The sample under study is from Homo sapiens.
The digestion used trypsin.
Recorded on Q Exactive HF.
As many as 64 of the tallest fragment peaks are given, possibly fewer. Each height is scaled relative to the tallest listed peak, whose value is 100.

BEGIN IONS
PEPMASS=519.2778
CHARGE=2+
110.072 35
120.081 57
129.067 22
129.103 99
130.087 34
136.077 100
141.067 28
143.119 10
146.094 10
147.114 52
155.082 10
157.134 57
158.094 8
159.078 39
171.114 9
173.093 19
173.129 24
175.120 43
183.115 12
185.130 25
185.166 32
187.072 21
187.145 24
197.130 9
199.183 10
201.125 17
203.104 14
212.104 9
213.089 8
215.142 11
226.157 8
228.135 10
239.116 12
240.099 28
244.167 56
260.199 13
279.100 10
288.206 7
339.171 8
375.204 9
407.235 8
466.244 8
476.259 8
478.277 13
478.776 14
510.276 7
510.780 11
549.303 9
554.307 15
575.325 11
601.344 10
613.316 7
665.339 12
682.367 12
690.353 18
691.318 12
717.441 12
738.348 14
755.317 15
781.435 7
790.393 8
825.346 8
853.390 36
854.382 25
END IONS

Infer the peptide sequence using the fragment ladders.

Precursor: m/z 519.2778; charge: 2+; neutral mass: 1036.541 Da.

y ladder as read from the C-terminus, with water plus a proton (19.018) as the base:
y1 147.114: +128.096 = K
y2 260.199: +113.085 = L/I
y3 407.235: +147.036 = M(+15.99)
y4 554.307: +147.072 = F
y5 682.367: +128.060 = Q
y6 781.435: +99.068 = V
From the last y ion up to MH+: 256.11 = possibly Q + Q

What the steps support is [gap 256.11]VQFM(ox)LK; they leave the rest open. Leu and Ile weigh the same, so both are written L.

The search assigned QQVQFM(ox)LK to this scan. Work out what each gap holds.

- QQ: calculated 256.117, observed 256.11
The whole peptide comes to 1036.538 Da, against 1036.541 measured.

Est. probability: 99%
Interpreted peaks: 120.08 imm(F), 129.10 y1-H2O+, 130.09 y1-NH3+, 147.11 y1+, 239.12 b2-H2O+, 240.10 b2-NH3+, 260.20 y2+, 339.17 b3-NH3+, 375.20 VQF internal, 407.24 y3+, 466.24 b4-H2O+, 510.28 parent-H2O++, 554.31 y4+, 613.32 b5-H2O+, 665.34 y5-NH3+, 682.37 y5+, 781.44 y6+